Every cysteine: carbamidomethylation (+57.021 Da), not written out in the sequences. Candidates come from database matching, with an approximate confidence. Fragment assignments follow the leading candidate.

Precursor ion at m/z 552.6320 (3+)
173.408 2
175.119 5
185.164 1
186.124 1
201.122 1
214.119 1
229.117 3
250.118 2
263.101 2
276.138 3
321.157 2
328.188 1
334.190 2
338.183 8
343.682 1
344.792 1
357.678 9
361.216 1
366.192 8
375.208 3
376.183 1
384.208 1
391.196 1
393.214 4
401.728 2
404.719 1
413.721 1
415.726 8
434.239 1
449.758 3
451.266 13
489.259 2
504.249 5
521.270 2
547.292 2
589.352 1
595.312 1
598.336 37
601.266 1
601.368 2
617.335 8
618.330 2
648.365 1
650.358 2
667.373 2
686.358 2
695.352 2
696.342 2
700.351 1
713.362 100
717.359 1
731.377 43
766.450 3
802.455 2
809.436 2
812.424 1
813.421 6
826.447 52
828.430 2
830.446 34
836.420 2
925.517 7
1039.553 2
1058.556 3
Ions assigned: 175.119 -> y1 +R; 338.183 -> y2 +Y; 451.266 -> y3 +L; 598.336 -> y4 +F; 713.362 -> y5 +D; 826.447 -> y6 +L; 925.517 -> y7 +V; 1039.553 -> y8 +N; 276.138 -> b2 +M[Oxidation]K; 375.208 -> b3 +V; 504.249 -> b4 +E; 617.335 -> b5 +L; 731.377 -> b6 +N; 366.192 -> b6^2; 830.446 -> b7 +V; 415.726 -> b7^2; 1058.556 -> b9 +LD; 321.157 -> y2-NH3; 434.239 -> y3-NH3; 695.352 -> y5-H2O; 696.342 -> y5-NH3; 404.719 -> y6-H2O^2; 357.678 -> b6-NH3^2; 766.450 -> b7-CH4SO; 813.421 -> b7-NH3; 521.270 -> b9-NH3^2; 802.455 -> a7; 186.124 -> int. NV-CO; 201.122 -> int. VE-CO; 214.119 -> int. NV; 229.117 -> int. VE; 263.101 -> int. DF; 328.188 -> int. VLD
First choice: M[Oxidation]KVELNVLDFLYR, 0.99
Formula: C76H122N18O21S
Monoisotopic mass: 1654.8753 Da
Precursor mass error: -0.7 ppm
Intensity explained: 88%
Source protein: Long-chain-fatty-acid--CoA ligase (FEAC_01680, A0A0D8FYC7)
Protein positions: 1-13
Precursor neutral mass: 1654.874 Da
Stretches of unproven order: M1-K2

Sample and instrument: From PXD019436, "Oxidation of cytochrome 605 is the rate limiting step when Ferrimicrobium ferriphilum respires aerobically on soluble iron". The origin of the sample is Ferrimicrobium acidiphilum DSM 19497. Experimental condition: strain: DSM 19497; material: cells. Digested with trypsin. The spectra come from Orbitrap Fusion, and fragmentation was by HCD.